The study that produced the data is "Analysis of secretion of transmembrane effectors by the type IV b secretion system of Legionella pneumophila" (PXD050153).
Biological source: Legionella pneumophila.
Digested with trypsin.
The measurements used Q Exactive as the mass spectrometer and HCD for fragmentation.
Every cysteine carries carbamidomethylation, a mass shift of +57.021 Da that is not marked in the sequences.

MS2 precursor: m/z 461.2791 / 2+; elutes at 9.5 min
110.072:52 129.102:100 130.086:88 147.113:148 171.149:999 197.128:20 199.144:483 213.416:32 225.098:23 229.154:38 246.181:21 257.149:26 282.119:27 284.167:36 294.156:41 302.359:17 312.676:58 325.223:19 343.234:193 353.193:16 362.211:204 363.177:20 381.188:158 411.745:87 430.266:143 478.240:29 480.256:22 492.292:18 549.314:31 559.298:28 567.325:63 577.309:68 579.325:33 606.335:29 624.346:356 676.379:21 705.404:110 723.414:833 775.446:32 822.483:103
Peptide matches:
1. VVVGHSPVK (prob. 99%)
Mods: none; Precursor mass error: -0.8 ppm; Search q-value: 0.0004
Explained peaks:
y1: 147.113
y2: 246.181
y3: 343.234
y4: 430.266
y5: 567.325
y5 2+: 284.167
y6: 624.346
y6 2+: 312.676
y7: 723.414
y7 2+: 362.211
y8: 822.483
y8 2+: 411.745
b2: 199.144
b5: 492.292
b6: 579.325
b7: 676.379
b8: 775.446
y1-H2O: 129.102
y1-NH3: 130.086
y2-NH3: 229.154
y3-H2O: 325.223
y5-H2O: 549.314
y6-H2O: 606.335
y7-H2O: 705.404
a2: 171.149
internal PV: 197.128
internal HS: 225.098
internal GHS: 282.119
internal VGH: 294.156
internal VGHS: 381.188
H immonium: 110.072